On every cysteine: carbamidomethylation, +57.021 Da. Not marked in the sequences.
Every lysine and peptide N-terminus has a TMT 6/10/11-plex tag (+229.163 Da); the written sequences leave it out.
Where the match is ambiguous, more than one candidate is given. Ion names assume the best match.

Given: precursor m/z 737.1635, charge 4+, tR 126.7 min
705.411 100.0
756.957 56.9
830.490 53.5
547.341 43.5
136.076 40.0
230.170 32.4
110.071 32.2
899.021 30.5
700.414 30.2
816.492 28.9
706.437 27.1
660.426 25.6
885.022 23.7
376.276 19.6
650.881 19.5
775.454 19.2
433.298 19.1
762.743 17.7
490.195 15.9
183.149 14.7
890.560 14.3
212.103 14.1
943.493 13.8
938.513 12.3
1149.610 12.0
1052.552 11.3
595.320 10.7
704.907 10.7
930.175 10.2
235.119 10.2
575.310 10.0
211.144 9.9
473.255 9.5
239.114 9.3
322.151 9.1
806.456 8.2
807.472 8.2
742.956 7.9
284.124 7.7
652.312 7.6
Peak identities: imm H = 110.07; imm Y = 136.08; internal-PN = 212.10; cleaved tag = 230.17; internal-HP = 235.12; y_1 = 376.28; y_2 = 433.30; b_2 = 473.26; internal-PNYD = 490.20; y_3 = 547.34; y_8^2+ = 575.31; b_7^2+ = 650.88; y_4 = 660.43; b_8^2+ = 700.41; b_9^2+ = 756.96; b_15^3+ = 762.74; y_5 = 775.45; b_10^2+ = 830.49; b_11^2+ = 899.02; y_6 = 938.51; b_6 = 943.49; y_7 = 1052.55; y_8 = 1149.61
Proposed peptide: QDLEIDKVLFHPNYDINGK, 0.99
Theoretical neutral mass: 2944.6267 Da
Bonds covered: 14 of 18
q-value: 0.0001
Protein match: Complement factor B (CFB, A0ABI7YSR0)
Protein's organism: Felis catus
Observed mass: 2944.625 Da

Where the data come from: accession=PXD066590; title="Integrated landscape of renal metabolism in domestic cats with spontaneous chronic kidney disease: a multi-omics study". Source species: Felis catus. Sample details: material: kidney medulla. Protease for the digest: trypsin. Source instrument: Orbitrap Fusion Lumos.